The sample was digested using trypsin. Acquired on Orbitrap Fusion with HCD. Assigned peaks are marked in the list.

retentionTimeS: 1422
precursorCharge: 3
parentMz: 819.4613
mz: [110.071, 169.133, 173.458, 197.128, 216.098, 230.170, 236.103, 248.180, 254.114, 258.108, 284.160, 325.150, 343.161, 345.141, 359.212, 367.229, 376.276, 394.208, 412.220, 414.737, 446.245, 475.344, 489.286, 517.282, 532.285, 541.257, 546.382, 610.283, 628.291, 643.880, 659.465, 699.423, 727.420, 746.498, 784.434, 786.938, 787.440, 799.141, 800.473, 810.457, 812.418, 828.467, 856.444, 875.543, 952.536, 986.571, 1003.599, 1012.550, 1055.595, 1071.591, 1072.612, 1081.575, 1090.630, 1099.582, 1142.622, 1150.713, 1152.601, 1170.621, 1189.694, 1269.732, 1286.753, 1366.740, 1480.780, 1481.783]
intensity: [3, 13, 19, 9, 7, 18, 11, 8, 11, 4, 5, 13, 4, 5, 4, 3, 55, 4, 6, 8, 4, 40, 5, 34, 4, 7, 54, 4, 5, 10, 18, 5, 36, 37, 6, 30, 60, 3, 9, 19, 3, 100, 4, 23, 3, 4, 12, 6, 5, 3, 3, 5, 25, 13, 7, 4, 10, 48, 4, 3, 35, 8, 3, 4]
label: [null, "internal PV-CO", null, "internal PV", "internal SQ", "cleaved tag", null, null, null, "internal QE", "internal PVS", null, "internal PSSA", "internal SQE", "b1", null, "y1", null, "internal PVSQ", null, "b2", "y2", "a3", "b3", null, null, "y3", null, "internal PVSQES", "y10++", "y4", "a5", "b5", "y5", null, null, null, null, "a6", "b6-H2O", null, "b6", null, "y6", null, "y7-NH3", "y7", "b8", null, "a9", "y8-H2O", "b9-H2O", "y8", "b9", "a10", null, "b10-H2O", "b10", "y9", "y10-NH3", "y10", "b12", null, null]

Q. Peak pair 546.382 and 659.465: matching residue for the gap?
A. The spacing of 113.083 matches leucine or isoleucine (L/I), whose residue mass is 113.084.

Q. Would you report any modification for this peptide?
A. Yes, modified as follows: a TMT 6/10/11-plex tag on the N-terminus and a TMT 6/10/11-plex tag on K20.

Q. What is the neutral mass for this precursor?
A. Applying (m/z − 1.00728) × 3 yields 2455.362 Da.

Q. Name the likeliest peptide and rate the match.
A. [+229.1629]-ESAPLTPSSAPVSQESLAVK[+229.1629] (confidence 0.99)

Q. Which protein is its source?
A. DmX-like protein 1 (DMXL1, Q9Y485), residues 2402 to 2421.

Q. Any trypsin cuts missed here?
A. No missed sites.

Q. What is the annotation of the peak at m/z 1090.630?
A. m/z 1090.630 is identified as y8, representing the last 8 residues (SQESLAVK), charge 1+.

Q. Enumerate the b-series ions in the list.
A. b1, b2, b3, b5, b6, b8, b9, b10 and b12.